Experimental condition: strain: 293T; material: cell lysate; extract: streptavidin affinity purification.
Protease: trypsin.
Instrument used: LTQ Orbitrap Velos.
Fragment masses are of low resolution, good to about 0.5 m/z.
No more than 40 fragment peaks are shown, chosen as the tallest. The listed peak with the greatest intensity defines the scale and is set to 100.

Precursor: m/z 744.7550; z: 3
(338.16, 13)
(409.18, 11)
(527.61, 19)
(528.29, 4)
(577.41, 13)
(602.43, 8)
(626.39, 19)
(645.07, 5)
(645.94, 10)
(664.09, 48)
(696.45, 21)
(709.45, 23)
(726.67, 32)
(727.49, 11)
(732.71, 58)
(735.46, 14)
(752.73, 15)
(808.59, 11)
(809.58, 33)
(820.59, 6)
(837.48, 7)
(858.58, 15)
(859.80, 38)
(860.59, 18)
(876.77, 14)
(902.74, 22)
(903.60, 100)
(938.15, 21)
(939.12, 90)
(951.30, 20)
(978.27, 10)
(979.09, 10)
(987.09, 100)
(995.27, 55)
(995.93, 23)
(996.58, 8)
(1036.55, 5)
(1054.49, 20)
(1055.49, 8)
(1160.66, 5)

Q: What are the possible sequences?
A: ELLASTILTHVPVK[+8.0142]EFNFR[+10.0083] - very high

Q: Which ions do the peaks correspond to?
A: 338.16 (b3-H2O+); 409.18 (b4-H2O+); 528.29 (y8++); 577.41 (y9++); 626.39 (y16+++); 645.94 (y10++); 664.09 (y17+++); 696.45 (y11++); 752.73 (y12++); 809.58 (y13++); 820.59 (b15++); 858.58 (y6+); 859.80 (y14++); 903.60 (y15++); 939.12 (y16++); 951.30 (b17++); 995.27 (y17++); 1036.55 (y8-H2O+); 1054.49 (y8+); 1055.49 (y8+ 13C); 1160.66 (b11-H2O+)

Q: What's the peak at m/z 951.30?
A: m/z 951.30 is identified as b17++, representing the first 17 residues (ELLASTILTHVPVKEFN), charge 2+.